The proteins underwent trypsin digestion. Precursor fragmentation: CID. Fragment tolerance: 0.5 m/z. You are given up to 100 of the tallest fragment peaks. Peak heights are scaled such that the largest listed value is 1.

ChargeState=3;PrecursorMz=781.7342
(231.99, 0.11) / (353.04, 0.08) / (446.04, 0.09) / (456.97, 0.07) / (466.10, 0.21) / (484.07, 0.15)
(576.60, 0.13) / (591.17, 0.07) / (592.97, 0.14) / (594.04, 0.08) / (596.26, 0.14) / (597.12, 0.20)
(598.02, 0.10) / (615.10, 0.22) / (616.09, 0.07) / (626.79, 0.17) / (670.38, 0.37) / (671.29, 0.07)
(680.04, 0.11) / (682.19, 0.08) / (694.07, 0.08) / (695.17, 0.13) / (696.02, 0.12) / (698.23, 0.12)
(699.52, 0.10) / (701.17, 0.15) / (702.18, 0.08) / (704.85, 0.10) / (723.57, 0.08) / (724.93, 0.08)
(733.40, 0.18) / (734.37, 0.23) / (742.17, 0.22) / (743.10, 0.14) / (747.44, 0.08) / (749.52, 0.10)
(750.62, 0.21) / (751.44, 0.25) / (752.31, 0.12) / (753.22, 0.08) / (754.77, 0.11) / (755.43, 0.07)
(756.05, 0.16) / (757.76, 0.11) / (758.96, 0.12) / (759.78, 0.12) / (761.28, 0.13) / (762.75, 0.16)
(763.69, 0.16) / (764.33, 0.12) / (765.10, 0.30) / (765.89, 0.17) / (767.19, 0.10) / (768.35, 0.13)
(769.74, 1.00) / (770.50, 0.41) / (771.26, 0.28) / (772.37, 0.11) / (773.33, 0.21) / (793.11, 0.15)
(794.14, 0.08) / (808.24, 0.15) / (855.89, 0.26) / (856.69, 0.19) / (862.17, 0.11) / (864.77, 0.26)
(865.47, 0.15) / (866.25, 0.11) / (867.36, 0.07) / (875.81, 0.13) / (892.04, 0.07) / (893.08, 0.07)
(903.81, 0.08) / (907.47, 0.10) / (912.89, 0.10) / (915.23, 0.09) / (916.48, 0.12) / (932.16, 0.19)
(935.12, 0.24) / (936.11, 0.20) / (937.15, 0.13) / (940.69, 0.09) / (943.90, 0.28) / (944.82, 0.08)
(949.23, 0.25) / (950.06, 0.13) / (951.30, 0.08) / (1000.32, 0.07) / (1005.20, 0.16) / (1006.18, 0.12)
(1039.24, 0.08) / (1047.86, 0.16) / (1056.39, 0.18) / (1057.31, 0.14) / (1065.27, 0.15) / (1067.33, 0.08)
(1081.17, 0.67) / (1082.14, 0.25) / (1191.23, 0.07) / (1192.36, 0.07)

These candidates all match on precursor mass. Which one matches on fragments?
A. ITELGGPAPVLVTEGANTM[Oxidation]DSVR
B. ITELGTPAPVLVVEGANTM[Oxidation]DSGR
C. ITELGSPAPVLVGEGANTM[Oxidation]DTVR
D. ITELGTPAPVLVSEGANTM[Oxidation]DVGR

It's D: ITELGTPAPVLVSEGANTM[Oxidation]DVGR.

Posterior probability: 0.99
Fragment ions: 943.90: y19^2; 808.24: y7; 1065.27: y21^2 or y10; 596.26: b12^2; 768.35: b16^2; 231.99: y2; 446.04: y4; 755.43: a8; 1000.32: y20^2